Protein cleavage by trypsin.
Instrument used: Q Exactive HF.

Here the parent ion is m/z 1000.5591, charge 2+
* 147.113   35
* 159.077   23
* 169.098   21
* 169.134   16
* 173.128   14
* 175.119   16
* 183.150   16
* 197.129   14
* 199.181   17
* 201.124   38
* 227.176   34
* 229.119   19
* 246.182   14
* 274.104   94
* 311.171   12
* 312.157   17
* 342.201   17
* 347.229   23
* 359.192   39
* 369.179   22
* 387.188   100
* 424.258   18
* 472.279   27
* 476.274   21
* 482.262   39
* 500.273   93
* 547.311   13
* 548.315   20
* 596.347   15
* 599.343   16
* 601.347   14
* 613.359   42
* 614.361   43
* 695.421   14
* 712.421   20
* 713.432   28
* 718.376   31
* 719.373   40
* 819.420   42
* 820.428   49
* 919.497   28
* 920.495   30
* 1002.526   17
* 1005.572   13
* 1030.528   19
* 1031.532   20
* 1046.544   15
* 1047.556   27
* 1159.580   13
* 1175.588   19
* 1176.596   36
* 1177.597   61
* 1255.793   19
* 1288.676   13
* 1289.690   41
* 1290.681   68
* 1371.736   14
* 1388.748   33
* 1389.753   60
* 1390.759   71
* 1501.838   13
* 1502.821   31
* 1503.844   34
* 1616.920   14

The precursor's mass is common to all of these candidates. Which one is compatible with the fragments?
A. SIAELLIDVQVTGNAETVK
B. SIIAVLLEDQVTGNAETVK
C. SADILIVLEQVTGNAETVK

SADILIVLEQVTGNAETVK, choice C. Matches among the b and y ions: 9 for A, 9 for B and 16 for C.

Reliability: 0.99
Ions assigned: b4 at 387.188, b3 at 274.104, b5 at 500.273, b6 at 613.359, y8 at 819.420, a4 at 359.192, b5-18 at 482.262, y1 at 147.113, y7 at 718.376, a5 at 472.279, y3 at 347.229, b2 at 159.077, b4-18 at 369.179, y4 at 476.274, b7 at 712.421, y11 at 1175.588, int. DIL at 342.201, y10 at 1046.544, y2 at 246.182, y12 at 1288.676, y5 at 547.311